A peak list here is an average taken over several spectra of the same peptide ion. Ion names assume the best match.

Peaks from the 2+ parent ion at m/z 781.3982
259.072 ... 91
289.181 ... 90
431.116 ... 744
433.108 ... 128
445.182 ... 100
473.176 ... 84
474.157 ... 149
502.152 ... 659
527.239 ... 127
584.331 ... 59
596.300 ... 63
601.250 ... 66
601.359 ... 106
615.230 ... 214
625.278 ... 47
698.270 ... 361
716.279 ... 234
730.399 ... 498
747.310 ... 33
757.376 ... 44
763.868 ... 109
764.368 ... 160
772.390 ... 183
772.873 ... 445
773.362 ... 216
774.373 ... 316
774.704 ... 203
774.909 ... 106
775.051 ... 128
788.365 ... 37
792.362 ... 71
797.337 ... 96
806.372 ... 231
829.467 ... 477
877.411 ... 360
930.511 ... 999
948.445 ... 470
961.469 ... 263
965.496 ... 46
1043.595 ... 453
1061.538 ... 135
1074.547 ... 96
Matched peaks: [(289.181, "y3"), (601.359, "y6"), (730.399, "y7"), (829.467, "y8"), (930.511, "y9"), (1043.595, "y10"), (584.331, "y6-17"), (259.072, "b2-17"), (431.116, "b4-17"), (502.152, "b5-17"), (615.230, "b6-17"), (716.279, "b7-17"), (772.873, "p-17^2")]
Likeliest peptide: QM(ox)N(deam)GALTVEQALAAK 90%
Calculated mass: 1560.7818 Da; Backbone bonds with an ion: 6 of 14; Residues the ladder does not order: Q1-A5, Q10-L12, A13-K15

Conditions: The sample was prepared from Zea mays. Ion dissociation was performed by CID.